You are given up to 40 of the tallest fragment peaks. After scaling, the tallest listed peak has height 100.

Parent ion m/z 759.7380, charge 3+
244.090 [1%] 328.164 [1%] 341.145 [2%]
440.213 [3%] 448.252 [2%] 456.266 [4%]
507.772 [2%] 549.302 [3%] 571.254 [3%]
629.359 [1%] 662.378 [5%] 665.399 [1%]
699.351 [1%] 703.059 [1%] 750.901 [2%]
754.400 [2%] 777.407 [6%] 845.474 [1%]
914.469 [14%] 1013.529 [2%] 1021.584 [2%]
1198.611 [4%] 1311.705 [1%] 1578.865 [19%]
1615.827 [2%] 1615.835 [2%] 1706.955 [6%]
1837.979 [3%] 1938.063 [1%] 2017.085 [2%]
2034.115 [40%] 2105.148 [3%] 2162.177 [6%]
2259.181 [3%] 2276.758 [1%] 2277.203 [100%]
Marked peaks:
* 448.252 = y4
* 549.302 = y5
* 662.378 = y6
* 777.407 = y7
* 914.469 = y8
* 1013.529 = y9
* 1198.611 = y11
* 1311.705 = y12
* 1578.865 = y15
* 1706.955 = y16
* 1837.979 = y17
* 2034.115 = y19
* 2105.148 = y20
* 2162.177 = y21
* 244.090 = b3
* 341.145 = b4
* 440.213 = b5
* 571.254 = b6
* 699.351 = b7
* 750.901 = b15(2+)
* 1615.827 = b16
* 845.474 = y16-NH3(2+)
* 2017.085 = y19-NH3
* 2277.203 = precursor
* 456.266 = internal PVMK
Proposed peptide: DGAPVMKPGLLGQVHDLTATTR, very strong, 99%
PTMs: none
Chemical formula: C98H165N29O31S
Precursor mass error: -1.1 ppm
Explained intensity: 93%
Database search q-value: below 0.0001
Protein match: Glutamate-1-semialdehyde 2,1-aminomutase (CCNA_03241, A0A0H3CCT4)
Species: Caulobacter vibrioides
Precursor neutral mass: 2276.192 Da
Residues whose order the peaks leave open: P8-L10, G12-Q13, A19-R22

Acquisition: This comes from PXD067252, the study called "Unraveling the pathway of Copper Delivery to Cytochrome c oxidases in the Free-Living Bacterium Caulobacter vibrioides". Biological source: Caulobacter vibrioides NA1000. Recorded for this sample: strain: NA1000; material: whole cells. Enzyme: trypsin. Note that the instrument was timsTOF Pro.